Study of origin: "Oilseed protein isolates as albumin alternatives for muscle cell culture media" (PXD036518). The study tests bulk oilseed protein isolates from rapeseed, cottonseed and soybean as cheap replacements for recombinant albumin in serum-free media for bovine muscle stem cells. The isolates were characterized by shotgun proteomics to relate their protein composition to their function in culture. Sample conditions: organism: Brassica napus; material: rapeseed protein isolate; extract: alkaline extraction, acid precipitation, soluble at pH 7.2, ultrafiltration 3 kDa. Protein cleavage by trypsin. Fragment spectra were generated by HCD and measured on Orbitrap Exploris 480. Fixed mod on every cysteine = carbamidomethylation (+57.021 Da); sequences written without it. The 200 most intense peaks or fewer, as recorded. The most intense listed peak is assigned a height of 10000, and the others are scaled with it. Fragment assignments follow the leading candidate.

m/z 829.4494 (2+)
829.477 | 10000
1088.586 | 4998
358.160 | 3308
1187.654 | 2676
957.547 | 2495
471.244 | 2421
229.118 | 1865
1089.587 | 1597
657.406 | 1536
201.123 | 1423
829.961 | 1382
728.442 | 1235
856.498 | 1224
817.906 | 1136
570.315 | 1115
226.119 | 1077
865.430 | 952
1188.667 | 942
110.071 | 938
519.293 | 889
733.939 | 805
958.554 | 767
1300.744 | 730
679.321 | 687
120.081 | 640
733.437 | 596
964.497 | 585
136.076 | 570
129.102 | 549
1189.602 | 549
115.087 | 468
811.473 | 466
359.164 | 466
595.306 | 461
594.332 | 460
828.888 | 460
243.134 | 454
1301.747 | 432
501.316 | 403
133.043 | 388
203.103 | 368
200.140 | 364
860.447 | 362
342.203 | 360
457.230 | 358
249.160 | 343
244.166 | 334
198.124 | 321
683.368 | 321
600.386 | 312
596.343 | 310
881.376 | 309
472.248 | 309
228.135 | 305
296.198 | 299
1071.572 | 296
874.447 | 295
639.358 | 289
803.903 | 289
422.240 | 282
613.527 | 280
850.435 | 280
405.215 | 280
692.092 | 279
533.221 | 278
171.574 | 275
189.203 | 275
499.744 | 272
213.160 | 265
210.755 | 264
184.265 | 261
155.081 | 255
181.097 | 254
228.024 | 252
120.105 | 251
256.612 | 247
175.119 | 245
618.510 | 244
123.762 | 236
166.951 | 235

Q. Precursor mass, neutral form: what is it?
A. Applying (m/z − 1.00728) × 2 yields 1656.884 Da.

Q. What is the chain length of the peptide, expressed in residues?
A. 15 residues.

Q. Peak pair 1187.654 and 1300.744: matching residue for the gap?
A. The match is leucine or isoleucine (L/I): gap 113.090, residue mass 113.084.

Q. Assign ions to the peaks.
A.
244.166	y2 +PK
501.316	y4 +TR
600.386	y5 +V
657.406	y6 +G
728.442	y7 +A
856.498	y8 +Q
957.547	y9 +T
1088.586	y10 +M
1187.654	y11 +V
594.332	y11++
1300.744	y12 +L
229.118	b2 +DI
358.160	b3 +E
471.244	b4 +L
570.315	b5 +V
129.102	y1-H2O
1071.572	y10-NH3
201.123	a2
213.160	LV internal
228.135	AGV internal
243.134	IE internal
342.203	ELV internal
359.164	b3 13C
472.248	b4 13C
958.554	y9 13C
1089.587	y10 13C
1188.667	y11 13C
1301.747	y12 13C

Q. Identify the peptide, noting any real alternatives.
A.
#1 DIELVMTQAGVTRPK	secure

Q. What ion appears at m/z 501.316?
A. The peak at m/z 501.316 comes from y4, that is, the last 4 residues (TRPK), charge 1+.

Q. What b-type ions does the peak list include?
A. b2, b3, b4 and b5.